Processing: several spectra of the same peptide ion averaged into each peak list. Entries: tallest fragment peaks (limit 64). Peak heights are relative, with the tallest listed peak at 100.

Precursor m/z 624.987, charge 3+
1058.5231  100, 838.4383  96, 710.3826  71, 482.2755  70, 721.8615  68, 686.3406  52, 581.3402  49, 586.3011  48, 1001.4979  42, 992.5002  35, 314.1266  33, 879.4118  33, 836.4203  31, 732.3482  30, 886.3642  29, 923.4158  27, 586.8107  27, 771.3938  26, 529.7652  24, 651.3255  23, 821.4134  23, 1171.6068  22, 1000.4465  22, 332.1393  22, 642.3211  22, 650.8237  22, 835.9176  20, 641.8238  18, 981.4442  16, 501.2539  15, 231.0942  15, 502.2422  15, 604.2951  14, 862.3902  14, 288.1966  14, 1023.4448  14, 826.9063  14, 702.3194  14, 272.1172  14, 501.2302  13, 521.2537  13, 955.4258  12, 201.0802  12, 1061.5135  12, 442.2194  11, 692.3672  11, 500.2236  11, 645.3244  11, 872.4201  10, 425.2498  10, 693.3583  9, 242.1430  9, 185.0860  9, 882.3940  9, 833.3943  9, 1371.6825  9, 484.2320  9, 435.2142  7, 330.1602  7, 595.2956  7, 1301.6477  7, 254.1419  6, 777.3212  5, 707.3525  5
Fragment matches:
288.1966: y2+
425.2498: y3+
482.2755: y4+
581.3402: y5+
710.3826: y6+
838.4383: y7+
1001.4979: y8+
501.2539: y8++
1058.5231: y9+
529.7652: y9++
1171.6068: y10+
586.3011: y10++
650.8237: y11++
1371.6825: y12+
686.3406: y12++
721.8615: y13++
771.3938: y14++
835.9176: y15++
332.1393: b3+
502.2422: b5+
702.3194: b7+
872.4201: b9+
692.3672: y6-H2O+
693.3583: y6-NH3+
821.4134: y7-NH3+
521.2537: y9-NH3++
641.8238: y11-H2O++
826.9063: y15-H2O++
185.0860: b2-H2O+
314.1266: b3-H2O+
484.2320: b5-H2O+
201.0802: AE internal
231.0942: TE internal
242.1430: VAA internal
272.1172: AAE internal
330.1602: TEV internal
586.8107: y10++ isotope
642.3211: y11-H2O++ isotope
651.3255: y11++ isotope
836.4203: y15++ isotope
Call: TTEVAAELGYQEVGHIR (0.99)
Matched intensity: 76%
Bonds covered: 14 of 16

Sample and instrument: The sample is from Zea mays. Fragmentation by CID.